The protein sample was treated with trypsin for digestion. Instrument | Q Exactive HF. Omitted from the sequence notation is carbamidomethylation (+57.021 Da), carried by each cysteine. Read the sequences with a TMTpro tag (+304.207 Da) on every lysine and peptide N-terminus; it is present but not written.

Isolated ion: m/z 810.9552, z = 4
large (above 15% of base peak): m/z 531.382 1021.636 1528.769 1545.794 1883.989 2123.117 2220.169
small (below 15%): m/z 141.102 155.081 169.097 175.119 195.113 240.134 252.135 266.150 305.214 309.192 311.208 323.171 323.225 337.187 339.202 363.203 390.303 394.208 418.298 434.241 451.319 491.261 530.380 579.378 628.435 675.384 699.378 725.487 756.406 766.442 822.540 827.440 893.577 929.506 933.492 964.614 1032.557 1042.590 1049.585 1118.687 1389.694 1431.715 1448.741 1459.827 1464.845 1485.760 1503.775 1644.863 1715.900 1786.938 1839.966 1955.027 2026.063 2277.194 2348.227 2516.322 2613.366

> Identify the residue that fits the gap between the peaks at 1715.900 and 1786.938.
Measured gap 71.038 versus residue mass 71.037: a match to alanine (A).

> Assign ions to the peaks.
{"175.119": "y1 +R", "699.378": "y7", "1049.585": "y10 +PPR", "1448.741": "y14", "1545.794": "y15 +P", "1644.863": "y16 +V", "1715.900": "y17 +A", "1786.938": "y18 +A", "1883.989": "y19 +P", "1955.027": "y20 +A", "2026.063": "y21 +A", "2123.117": "y22 +P", "2220.169": "y23 +P", "2277.194": "y24 +G", "2348.227": "y25 +A", "2516.322": "y27 +PA", "2613.366": "y28 +P", "418.298": "b1 +L", "531.382": "b2 +L", "628.435": "b3 +P", "725.487": "b4 +P", "822.540": "b5 +P", "893.577": "b6 +A", "964.614": "b7 +A", "1021.636": "b8 +G", "1118.687": "b9 +P", "1032.557": "y10-NH3", "1431.715": "y14-NH3", "1528.769": "y15-NH3", "933.492": "y19-H2O^2", "390.303": "a1", "141.102": "int(PA-CO)", "155.081": "int(GP)", "169.097": "int(PA)", "195.113": "int(PP)", "240.134": "int(PAA)", "252.135": "int(GPP)", "266.150": "int(PPA)", "323.171": "int(AGPP)", "337.187": "int(PPAA)", "339.202": "int(PAAV)", "363.203": "int(PPPA)", "394.208": "int(PPAAG)", "434.241": "int(PPPAA)", "491.261": "int(PPPAAG)", "305.214": "tag ion"}

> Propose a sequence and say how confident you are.
LLPPPAAGPPAAPAAVPPAACPPRPTAPASR, 99%

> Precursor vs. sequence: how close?
Computed m/z 810.9554, giving -0.3 ppm error.